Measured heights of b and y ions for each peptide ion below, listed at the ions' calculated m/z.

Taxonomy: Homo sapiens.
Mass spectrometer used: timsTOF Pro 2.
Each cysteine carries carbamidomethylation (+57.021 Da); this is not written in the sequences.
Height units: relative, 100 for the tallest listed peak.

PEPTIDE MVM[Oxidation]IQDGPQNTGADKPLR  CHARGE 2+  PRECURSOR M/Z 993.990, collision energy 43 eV
619.294=100 (b5);
734.321=81 (b6);
857.484=79 (y8);
971.527=71 (y9);
1253.660=57 (y12);
1368.687=59 (y13)

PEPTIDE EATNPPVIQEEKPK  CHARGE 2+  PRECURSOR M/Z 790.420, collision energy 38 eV
244.166=9 (y2);
302.135=92 (b3);
372.261=85 (y3);
416.178=66 (b4);
501.303=30 (y4);
513.230=59 (b5);
630.346=21 (y5);
709.352=35 (b7);
758.404=37 (y6);
822.436=59 (b8);
871.488=38 (y7);
950.494=36 (b9);
970.557=49 (y8);
1067.609=27 (y9);
1079.537=52 (b10);
1164.662=100 (y10);
1208.579=44 (b11);
1278.705=28 (y11);
1379.753=31 (y12)

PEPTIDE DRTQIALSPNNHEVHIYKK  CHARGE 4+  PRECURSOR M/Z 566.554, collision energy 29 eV
307.666=78 (b5++);
343.185=100 (b6++);
438.271=65 (y3);
501.242=66 (b4);
614.326=30 (b5);
685.363=52 (b6);
688.414=56 (y5);
689.865=67 (y11++);
733.381=51 (y12++);
789.923=67 (y13++);
798.447=21 (b7)

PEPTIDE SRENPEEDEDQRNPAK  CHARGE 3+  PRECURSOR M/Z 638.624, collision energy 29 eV
315.203=57 (y3);
357.164=100 (b6++);
429.246=58 (y4);
487.226=72 (b4);
536.755=89 (y9++);
585.347=61 (y5);
713.321=61 (b6);
714.323=78 (y12++);
743.314=72 (b12++);
800.335=74 (b13++);
828.432=66 (y7);
835.866=78 (y14++);
884.380=67 (b15++);
957.475=100 (y8);
1201.460=78 (b10);
1201.544=39 (y10)

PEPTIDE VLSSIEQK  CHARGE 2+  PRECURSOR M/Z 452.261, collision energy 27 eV
213.160=8 (b2);
275.171=7 (y2);
300.192=6 (b3);
387.224=2 (b4);
404.214=13 (y3);
517.298=6 (y4);
604.330=17 (y5);
691.362=100 (y6);
804.446=22 (y7)

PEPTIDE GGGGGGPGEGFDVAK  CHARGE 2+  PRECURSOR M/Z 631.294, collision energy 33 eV
343.136=44 (b6);
579.314=52 (y5);
636.335=100 (y6);
765.378=39 (y7);
822.399=23 (y8);
919.452=47 (y9);
945.370=44 (b12);
976.473=34 (y10);
1033.495=15 (y11);
1044.438=25 (b13);
1090.516=27 (y12);
1115.475=47 (b14)

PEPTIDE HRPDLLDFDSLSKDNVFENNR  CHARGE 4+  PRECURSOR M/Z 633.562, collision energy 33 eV
391.220=38 (b3);
424.225=65 (b7++);
532.247=31 (y4);
555.272=100 (b9++);
611.794=50 (y10++);
619.331=26 (b5);
655.330=76 (b11++);
668.336=80 (y11++);
679.316=39 (y5);
711.852=76 (y12++);
732.415=48 (b6);
769.366=86 (y13++);
778.384=92 (y6);
847.442=32 (b7);
877.429=57 (b15++);
892.427=17 (y7);
900.413=43 (y15++);
1007.454=61 (y8);
1109.537=27 (b9);
1135.549=53 (y9);
1196.569=37 (b10);
1222.581=15 (y10)